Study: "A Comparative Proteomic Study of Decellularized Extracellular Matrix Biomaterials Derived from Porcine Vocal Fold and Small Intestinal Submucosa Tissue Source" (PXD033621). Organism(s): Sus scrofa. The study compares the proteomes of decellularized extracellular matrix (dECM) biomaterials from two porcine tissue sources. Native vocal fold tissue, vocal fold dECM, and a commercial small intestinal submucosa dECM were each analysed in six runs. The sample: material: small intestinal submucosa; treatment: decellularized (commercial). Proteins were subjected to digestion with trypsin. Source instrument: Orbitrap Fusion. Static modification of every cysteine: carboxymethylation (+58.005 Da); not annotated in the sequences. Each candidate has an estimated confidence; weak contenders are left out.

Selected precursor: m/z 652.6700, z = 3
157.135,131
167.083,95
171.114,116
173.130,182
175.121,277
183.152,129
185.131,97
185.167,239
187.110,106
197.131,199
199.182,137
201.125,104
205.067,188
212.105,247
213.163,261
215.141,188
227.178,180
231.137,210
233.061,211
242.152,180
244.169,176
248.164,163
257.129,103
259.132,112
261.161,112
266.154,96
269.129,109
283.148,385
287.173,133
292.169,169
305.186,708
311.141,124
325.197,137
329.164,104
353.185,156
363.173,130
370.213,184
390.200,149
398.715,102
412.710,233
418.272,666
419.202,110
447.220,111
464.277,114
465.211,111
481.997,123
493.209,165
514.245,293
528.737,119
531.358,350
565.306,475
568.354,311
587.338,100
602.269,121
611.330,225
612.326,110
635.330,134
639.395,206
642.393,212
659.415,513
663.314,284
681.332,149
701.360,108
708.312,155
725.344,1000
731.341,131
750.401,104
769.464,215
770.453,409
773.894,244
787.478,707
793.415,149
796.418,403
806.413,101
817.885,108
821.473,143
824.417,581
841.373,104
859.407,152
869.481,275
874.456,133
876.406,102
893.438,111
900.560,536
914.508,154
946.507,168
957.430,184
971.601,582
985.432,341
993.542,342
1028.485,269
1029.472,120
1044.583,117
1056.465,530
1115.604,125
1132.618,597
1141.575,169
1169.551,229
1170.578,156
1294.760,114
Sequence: GRDQGPNVCALQQILGTK 0.99
PTMs: only the fixed ones; Elemental formula: C81H138N26O28S; Calculated mass: 1954.9895 Da; Backbone bonds with an ion: 13 of 17; Order taken from the database: G1-D3, P6-N7, T17-K18
Interpreted peaks: 248.164 y2, 305.186 y3, 418.272 y4, 531.358 y5, 659.415 y6, 787.478 y7, 900.560 y8, 971.601 y9, 1132.618 y10, 750.401 y14++, 329.164 b3, 514.245 b5, 725.344 b7, 363.173 b7++, 824.417 b8, 412.710 b8++, 985.432 b9, 1056.465 b10, 528.737 b10++, 1169.551 b11, 231.137 y2-NH3, 287.173 y3-H2O, 201.125 y4-NH3++, 642.393 y6-NH3, 769.464 y7-H2O, 770.453 y7-NH3, 1115.604 y10-NH3, 708.312 b7-NH3, 796.418 a8, 957.430 a9, 157.135 internal AL-CO, 171.114 internal LG, 185.131 internal AL, 199.182 internal IL-CO, 205.067 internal CA-CO, 212.105 internal PN, 227.178 internal IL, 233.061 internal CA, 242.152 internal LQ, 257.129 internal QQ, 269.129 internal GPN, 370.213 internal LQQ